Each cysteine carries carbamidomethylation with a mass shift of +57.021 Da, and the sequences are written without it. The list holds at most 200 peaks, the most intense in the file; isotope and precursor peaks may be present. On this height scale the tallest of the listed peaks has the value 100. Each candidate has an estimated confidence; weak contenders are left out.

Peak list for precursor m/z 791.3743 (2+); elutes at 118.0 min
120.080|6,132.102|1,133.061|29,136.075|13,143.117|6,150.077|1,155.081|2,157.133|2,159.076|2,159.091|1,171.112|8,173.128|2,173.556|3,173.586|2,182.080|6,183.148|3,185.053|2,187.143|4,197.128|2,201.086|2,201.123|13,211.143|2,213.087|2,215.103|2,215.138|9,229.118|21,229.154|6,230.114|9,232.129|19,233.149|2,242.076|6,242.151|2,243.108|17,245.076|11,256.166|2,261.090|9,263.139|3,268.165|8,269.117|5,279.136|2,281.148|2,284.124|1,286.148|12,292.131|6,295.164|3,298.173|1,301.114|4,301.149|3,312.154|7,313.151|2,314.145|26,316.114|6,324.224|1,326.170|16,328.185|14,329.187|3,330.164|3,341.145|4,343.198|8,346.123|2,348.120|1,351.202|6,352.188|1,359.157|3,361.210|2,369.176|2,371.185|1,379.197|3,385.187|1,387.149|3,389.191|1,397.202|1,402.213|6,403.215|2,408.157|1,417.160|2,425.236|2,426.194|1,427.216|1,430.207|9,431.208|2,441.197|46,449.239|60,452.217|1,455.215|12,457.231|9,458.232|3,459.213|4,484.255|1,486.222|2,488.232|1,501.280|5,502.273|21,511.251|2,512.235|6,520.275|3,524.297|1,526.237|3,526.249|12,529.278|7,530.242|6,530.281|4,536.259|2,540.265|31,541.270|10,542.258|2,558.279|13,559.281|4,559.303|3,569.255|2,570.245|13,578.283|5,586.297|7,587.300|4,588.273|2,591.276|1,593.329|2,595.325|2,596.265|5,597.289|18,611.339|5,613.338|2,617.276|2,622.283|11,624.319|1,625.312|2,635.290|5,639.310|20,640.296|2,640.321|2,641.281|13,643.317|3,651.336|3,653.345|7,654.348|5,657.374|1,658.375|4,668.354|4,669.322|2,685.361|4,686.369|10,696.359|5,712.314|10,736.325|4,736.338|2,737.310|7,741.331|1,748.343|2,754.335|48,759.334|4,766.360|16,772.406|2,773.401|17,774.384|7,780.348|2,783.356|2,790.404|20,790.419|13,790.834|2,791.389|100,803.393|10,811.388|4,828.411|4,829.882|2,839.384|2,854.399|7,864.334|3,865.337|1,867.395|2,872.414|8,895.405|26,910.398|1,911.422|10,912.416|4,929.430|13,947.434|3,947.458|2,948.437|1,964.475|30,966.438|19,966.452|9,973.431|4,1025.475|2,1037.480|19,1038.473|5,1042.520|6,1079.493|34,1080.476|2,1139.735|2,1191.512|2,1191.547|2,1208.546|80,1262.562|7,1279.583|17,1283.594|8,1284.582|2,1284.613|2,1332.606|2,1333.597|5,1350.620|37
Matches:
1. AGNAPDLDPLDEAAVN	99%
Mass error: +1.4 ppm | Taxon: Schaalia odontolytica | Termini: one end was not made by the enzyme | Stretches of unproven order: A1-N3, P5-L7, P9-L10
Peak labels: 133.06 y1 +N, 232.13 y2 +V, 828.41 y8, 243.11 b3 +AGN, 314.15 b4 +A, 639.31 b7 +PDL, 754.34 b8 +D, 964.48 b10 +PL, 1079.49 b11 +D, 1208.55 b12 +E, 1279.58 b13 +A, 1350.62 b14 +A, 215.10 y2-NH3, 486.22 y5-NH3, 811.39 y8-NH3, 622.28 b7-NH3, 736.33 b8-H2O, 737.31 b8-NH3, 947.46 b10-NH3, 1191.51 b12-NH3, 1262.56 b13-NH3, 1332.61 b14-H2O, 1333.60 b14-NH3, 286.15 a4, 242.15 internal AAV, 284.12 internal APD, 316.11 internal DEA, 326.17 internal PDL, 387.15 internal DEAA, 441.20 internal PDLD, 455.22 internal PLDE, 526.25 internal PLDEA, 597.29 internal PLDEAA, 651.34 internal PDLDPL

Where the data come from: The sample originates from Schaalia odontolytica. Conditions of this sample: material: cell wall; medium: brain heart infusion (BHI) broth; time: 24 h growth; extract: mutanolysin-released cell wall proteins. Peptides were produced with trypsin as the protease. MS instrument: Orbitrap Fusion.